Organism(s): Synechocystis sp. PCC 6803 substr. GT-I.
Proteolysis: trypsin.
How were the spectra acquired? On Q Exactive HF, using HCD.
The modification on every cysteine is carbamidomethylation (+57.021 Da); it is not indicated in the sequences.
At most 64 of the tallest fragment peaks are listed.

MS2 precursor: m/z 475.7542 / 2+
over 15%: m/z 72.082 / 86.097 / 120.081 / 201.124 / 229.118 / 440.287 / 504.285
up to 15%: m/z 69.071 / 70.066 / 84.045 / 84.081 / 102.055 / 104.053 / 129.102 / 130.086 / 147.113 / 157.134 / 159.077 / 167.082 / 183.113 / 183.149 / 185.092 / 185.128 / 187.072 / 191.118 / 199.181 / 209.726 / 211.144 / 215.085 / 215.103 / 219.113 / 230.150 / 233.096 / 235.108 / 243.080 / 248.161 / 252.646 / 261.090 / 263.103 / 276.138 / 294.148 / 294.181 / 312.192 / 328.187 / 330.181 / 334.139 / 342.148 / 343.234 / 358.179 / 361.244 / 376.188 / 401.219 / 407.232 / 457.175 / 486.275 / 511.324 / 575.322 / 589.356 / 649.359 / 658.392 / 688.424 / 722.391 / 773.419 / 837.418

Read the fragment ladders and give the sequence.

The precursor has m/z 475.7542 and charge 2+, which gives a neutral mass of 949.494 Da.

Here is the y series, read from the C-terminus and starting from water plus a proton (19.018):
y1 147.113: +128.095 = K
y2 294.148: +147.035 = M(+15.99)
y3 407.232: +113.084 = L/I
y4 504.285: +97.053 = P
y5 575.322: +71.037 = A
y6 722.391: +147.069 = F
y7 837.418: +115.027 = D
MH+ - last y ion: 113.08 = L/I

b series, N-terminal residue first, counted from a proton (1.007):
b2 229.118: +228.111 = a gap that may be D + L/I, or E + V, or M + P (this step gives no order)
b3 376.188: +147.070 = F

Record: peptide IDFAPLM(+15.99)K, matched; mass 949.494 Da, calculated. The ladders do not distinguish L from I.

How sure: near certain
Peak labels: [(70.066, "imm(P)"), (84.081, "imm(K-NH3)"), (86.097, "imm(L/I)"), (104.053, "imm(M)"), (120.081, "imm(F)"), (129.102, "y1-H2O"), (130.086, "y1-NH3"), (147.113, "y1"), (183.149, "internal PL-CO"), (191.118, "internal FA-CO"), (201.124, "a2"), (211.144, "internal PL"), (219.113, "internal FA"), (229.118, "b2"), (230.150, "y2-CH4SO"), (235.108, "internal DF-CO"), (252.646, "y4²⁺"), (263.103, "internal DF"), (276.138, "y2-H2O"), (294.148, "y2"), (334.139, "internal DFA"), (343.234, "y3-CH4SO"), (358.179, "b3-H2O"), (376.188, "b3"), (407.232, "y3"), (440.287, "y4-CH4SO"), (486.275, "y4-H2O"), (504.285, "y4"), (511.324, "y5-CH4SO"), (575.322, "y5"), (658.392, "y6-CH4SO"), (722.391, "y6"), (773.419, "y7-CH4SO"), (837.418, "y7")]